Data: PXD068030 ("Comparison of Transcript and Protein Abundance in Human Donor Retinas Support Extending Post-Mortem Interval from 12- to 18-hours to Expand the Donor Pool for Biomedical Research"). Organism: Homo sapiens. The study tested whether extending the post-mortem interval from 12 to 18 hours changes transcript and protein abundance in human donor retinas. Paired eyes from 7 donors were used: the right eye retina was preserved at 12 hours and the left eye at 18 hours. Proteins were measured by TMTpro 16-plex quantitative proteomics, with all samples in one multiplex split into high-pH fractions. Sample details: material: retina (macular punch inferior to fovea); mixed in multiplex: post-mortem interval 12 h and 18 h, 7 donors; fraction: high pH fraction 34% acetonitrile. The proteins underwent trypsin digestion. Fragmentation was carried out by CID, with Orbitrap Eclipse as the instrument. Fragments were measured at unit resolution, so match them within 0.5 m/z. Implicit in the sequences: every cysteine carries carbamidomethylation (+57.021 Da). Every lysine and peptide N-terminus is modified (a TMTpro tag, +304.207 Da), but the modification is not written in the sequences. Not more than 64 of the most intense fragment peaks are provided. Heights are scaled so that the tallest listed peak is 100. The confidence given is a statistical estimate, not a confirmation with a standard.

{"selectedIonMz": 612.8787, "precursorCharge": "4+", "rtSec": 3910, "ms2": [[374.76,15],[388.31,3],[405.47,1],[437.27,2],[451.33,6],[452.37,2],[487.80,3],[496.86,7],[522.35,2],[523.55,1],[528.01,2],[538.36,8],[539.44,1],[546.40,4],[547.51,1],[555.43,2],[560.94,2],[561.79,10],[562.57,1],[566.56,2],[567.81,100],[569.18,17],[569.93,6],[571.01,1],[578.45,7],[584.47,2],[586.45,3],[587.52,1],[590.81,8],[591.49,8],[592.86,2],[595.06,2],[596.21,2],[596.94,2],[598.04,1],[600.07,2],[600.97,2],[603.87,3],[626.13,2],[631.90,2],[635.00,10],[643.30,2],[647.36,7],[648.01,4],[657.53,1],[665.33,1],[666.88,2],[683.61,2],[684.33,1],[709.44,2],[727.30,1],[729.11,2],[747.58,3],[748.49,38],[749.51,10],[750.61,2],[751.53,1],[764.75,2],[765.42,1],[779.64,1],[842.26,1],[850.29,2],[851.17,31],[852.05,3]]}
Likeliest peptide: LATATETYIKPISK
Match probability: 0.99
Alternative assignments: none
Elemental formula: C94[13C]21H193N19[15N]6O31
Intensity explained: 42%
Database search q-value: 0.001
Protein: Unconventional myosin-Va (MYO5A, Q9Y4I1)
Residues: 380-393
Protein's organism: Homo sapiens
Stretches of unproven order: L1-T7, P11-I12
Annotation:
- y_4^2+, 374.76
- y_1, 451.33
- y_1 isotope, 452.37
- b_7^2+, 496.86
- y_2, 538.36
- y_2 isotope, 539.44
- b_8-H2O^2+, 569.18
- b_8^2+, 578.45
- y_5^2+ or y_10-H2O^3+, 590.81
- b_9^2+, 635.00
- y_7^2+, 729.11
- y_4, 748.49
- y_4 isotope, 749.51
- b_10^2+, 851.17